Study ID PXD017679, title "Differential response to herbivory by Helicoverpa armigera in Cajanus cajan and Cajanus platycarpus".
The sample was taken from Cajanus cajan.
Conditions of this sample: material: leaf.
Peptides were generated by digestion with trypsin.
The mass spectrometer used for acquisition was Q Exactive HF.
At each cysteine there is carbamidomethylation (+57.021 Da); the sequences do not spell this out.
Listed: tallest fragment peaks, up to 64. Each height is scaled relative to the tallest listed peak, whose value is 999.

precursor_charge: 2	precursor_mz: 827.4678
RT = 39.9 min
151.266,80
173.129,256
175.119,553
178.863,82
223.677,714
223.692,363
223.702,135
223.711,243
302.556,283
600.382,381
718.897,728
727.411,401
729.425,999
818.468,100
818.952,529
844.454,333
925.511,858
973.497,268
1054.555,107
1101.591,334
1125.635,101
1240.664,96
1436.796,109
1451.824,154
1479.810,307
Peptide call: SIPVRKEDEVQVVR 99%
Precursor error: +0.0 ppm
Share of listed intensity explained: 76%
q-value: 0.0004
Protein's organism: Cajanus cajan
Observed mass: 1652.921 Da
Residues whose order the peaks leave open: S1-I2, P3-R5, V10-V13
Annotated peaks: 173.129: a2, 175.119: y1, 600.382: y5, 718.897: y12-NH3²⁺, 727.411: y12²⁺, 729.425: y6, 818.468: prec-H2O²⁺, 818.952: prec-NH3²⁺, 844.454: y7, 925.511: b8, 973.497: y8, 1054.555: b9, 1101.591: y9, 1240.664: y10-NH3, 1436.796: y12-NH3, 1451.824: a13, 1479.810: b13